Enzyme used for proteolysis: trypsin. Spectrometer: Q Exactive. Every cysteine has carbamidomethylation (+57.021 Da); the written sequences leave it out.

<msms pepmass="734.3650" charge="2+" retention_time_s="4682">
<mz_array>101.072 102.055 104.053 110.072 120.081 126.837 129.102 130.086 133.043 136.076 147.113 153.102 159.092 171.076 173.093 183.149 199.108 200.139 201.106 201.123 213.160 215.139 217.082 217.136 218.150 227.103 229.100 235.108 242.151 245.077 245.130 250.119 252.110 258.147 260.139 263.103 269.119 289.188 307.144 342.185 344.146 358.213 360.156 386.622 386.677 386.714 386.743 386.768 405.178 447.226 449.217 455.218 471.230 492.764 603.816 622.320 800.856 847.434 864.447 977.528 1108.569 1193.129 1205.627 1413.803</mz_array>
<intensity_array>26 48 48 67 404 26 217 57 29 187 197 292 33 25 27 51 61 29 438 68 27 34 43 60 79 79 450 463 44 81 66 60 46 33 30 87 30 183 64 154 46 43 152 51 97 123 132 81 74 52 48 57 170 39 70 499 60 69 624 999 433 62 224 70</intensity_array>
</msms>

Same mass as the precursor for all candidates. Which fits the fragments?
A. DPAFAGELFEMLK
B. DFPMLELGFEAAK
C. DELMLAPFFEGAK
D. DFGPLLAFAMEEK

Answer: B, DFPMLELGFEAAK. Per candidate, the matched b and y ions number 1 for A, 10 for B, 3 for C and 3 for D.

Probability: 99%
Ion assignments: y9 = 977.528, y8 = 864.447, y6 = 622.320, a2 = 235.108, internal-PM = 229.100, internal-PM-CO = 201.106, y10 = 1108.569, immonium F = 120.081, y11 = 1205.627, y1-H2O = 129.102, y1 = 147.113, y3 = 289.188, internal-PMLE = 471.230, internal-PML = 342.185, b3 = 360.156, b2 = 263.103, y2 = 218.150, internal-GFEA = 405.178, y2-NH3 = 201.123, internal-FP = 245.130, internal-FP-CO = 217.136, y1-NH3 = 130.086, internal-ELGF = 447.226, immonium M = 104.053, immonium E = 102.055, y2-H2O = 200.139